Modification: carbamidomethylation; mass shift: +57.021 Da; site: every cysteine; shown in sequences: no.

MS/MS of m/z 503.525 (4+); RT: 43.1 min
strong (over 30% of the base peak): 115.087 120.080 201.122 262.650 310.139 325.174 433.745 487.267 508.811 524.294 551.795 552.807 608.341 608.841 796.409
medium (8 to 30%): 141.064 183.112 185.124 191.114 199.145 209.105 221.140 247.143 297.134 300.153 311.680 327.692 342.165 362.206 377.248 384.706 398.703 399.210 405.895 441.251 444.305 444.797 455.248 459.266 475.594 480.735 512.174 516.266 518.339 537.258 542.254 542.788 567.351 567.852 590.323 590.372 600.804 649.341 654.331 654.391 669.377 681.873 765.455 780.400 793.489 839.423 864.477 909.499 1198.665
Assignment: FPHGIPFLADYVHSLGLK - 0.90
Modifications: none; Intensity explained: 36%; Bonds covered: 5 of 17; Source protein: Alpha-N-acetylgalactosaminidase (NAGA, P17050); Protein positions: 98-115; Protein's organism: Homo sapiens; Order not shown by the fragments: F1-I5, A9-V12, H13-K18
What each peak is:
mz,ion
120.080,Imm-F
300.153,internal LAD
325.174,b(6)^2
327.692,y(6)^2
398.703,b(7)^2
405.895,y(11)^3
455.248,b(8)^2
487.267,y(13)^3
542.788,y(10)-18^2
551.795,y(10)^2
608.341,y(11)^2
608.841,y(11)^2 M+1
649.341,b(6)
654.391,y(6)
681.873,y(12)^2
796.409,b(7)
909.499,b(8)

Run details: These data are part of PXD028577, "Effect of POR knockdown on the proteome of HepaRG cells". Sample origin: Homo sapiens. Experimental condition: strain: HepaRG; material: differentiated HepaRG cells. Peptides were produced with trypsin as the protease. Spectra from 6550 iFunnel Q-TOF LC/MS.